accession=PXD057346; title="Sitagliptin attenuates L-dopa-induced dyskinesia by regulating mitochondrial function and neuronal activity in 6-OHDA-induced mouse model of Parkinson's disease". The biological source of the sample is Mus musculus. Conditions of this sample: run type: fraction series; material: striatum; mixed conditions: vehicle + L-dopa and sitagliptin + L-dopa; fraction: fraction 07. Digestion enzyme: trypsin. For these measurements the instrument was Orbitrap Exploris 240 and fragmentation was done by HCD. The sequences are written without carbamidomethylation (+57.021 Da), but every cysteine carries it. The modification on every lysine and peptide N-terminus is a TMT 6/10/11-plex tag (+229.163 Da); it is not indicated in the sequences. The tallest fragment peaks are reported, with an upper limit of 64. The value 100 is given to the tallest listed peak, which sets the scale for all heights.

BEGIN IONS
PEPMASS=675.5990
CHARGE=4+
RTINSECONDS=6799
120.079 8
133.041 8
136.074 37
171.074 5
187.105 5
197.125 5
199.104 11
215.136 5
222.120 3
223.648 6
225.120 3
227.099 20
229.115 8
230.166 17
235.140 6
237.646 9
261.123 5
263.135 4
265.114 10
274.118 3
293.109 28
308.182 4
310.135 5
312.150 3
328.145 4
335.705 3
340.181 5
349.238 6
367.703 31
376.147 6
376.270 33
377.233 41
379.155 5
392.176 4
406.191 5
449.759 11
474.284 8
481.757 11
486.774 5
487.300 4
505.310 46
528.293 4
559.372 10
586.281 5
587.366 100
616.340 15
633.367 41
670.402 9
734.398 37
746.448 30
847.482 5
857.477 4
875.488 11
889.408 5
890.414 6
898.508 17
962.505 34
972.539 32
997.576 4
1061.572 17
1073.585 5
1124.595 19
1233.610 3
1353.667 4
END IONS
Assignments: y1 at 376.270, y2 at 505.310, y3 at 633.367, y4 at 746.448, y5 at 875.488, y6 at 972.539, y6^2 at 486.774, y7 at 1073.585, y8 at 1233.610, b1 at 377.233, b2 at 474.284, b3 at 587.366, b4 at 734.398, b5 at 847.482, b6 at 962.505, b7 at 1061.572, b9 at 1353.667, y2-18 at 487.300, y3-17 at 616.340, y3-18^2 at 308.182, y5-18 at 857.477, y7-18^2 at 528.293, b4-64 at 670.402, b6-64 at 898.508, b7-64 at 997.576, a1 at 349.238, a3 at 559.372, int TP at 199.104, int PE at 227.099, int LD at 229.115, int VY-28 at 235.140, int LM(+15.99) at 261.123, int VY at 263.135, int YE-28 at 265.114, int LC at 274.118, int YE at 293.109, int TPE-18 at 310.135, int TPE at 328.145, int PEL at 340.181, int M(+15.99)LD at 376.147, int VYE at 392.176, int YEL at 406.191, int PLM(+15.99)LD at 586.281, F immonium at 120.079, C(cam) immonium at 133.041, Y immonium at 136.074, tag ion at 230.166
Peptide candidates:
1) FPLM(+15.99)LDVYELCTPELQEK (confident, 99%)
Mods: oxidation on M4
Molecular formula: C117[13C]8H197N23[15N]2O36S2
Calculated monoisotopic mass: 2698.4004 Da
Share of listed intensity explained: 84%
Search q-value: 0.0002
From protein: Ubiquitin carboxyl-terminal hydrolase 14 (Usp14, Q9JMA1)
Position in protein: 349-366
Observed mass: 2698.367 Da